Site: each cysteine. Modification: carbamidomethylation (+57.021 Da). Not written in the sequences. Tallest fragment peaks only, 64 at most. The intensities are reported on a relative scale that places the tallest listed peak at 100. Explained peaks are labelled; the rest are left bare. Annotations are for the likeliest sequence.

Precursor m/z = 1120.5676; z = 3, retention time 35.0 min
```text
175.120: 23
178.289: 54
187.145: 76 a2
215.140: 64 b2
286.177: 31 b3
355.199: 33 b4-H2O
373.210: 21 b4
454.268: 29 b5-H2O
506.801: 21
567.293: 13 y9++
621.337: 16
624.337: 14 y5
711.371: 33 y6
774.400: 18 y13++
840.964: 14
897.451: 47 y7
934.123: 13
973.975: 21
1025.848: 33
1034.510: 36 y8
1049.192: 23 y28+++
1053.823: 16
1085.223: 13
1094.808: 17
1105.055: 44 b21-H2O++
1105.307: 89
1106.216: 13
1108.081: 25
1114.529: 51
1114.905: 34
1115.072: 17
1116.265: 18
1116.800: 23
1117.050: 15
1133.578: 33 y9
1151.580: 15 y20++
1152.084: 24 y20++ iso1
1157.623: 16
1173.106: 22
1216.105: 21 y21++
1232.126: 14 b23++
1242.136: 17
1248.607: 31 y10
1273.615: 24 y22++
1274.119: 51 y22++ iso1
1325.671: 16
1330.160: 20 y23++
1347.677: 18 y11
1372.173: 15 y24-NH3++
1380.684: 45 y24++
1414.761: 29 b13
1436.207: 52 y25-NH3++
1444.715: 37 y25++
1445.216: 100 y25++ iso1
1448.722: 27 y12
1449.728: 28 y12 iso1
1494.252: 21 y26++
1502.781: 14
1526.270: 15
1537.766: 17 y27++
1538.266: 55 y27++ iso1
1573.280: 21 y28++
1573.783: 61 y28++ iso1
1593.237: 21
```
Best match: TLASVQTLDESRLPEGDVTVDVHWSSLNYK
Conf.: 99%
Could also be: none in contention
Modifications: none | Molecular formula: C147H231N39O51 | Monoisotopic mass: 3358.6681 Da | Error: +3.8 ppm | Protein match: Probable acrylyl-CoA reductase AcuI (acuI, P26646) | Neutral mass: 3358.681 Da

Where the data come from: In terms of species, the sample is from Escherichia coli. Conditions of this sample: fraction: peptide SEC fraction 6. Digestion protease: trypsin. The peptide ions were fragmented by HCD; the mass spectrometer was Orbitrap Fusion Lumos.